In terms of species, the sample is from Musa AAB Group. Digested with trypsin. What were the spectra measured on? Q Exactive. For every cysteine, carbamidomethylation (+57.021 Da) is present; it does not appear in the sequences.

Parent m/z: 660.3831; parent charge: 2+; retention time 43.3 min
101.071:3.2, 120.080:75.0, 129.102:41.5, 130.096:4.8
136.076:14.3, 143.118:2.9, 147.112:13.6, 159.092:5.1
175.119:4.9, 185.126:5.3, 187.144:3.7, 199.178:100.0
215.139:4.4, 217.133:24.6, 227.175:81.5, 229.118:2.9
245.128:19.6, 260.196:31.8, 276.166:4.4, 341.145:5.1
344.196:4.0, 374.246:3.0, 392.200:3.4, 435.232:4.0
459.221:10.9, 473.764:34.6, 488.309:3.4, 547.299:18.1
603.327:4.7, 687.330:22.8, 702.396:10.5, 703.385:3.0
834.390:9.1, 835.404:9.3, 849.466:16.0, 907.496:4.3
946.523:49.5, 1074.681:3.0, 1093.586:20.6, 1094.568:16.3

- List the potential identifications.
  LIFPFVDLDIK (99%)

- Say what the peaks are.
    120.080 imm F
  129.102 y1-18
  147.112 y1
  199.178 a2
  217.133 internal FP-28
  227.175 b2
  229.118 internal DL
  245.128 internal FP
  260.196 y2
  344.196 internal PFV
  374.246 b3
  459.221 internal PFVD
  473.764 y8^2
  488.309 y4
  547.299 y9^2
  603.327 y5
  687.330 internal PFVDLD
  702.396 y6
  849.466 y7
  946.523 y8
  1093.586 y9

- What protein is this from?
  Isocitrate dehydrogenase [NADP] (GSMUA_130970.1, A0A804ITK2, Musa acuminata), residues 32 to 42.

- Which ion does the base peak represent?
  The m/z 199.178 peak is a2, meaning the first 2 residues (LI), charge 1+, minus CO.

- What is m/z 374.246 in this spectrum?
  Ion b3 is the peak at m/z 374.246: the first 3 residues (LIF), charge 1+.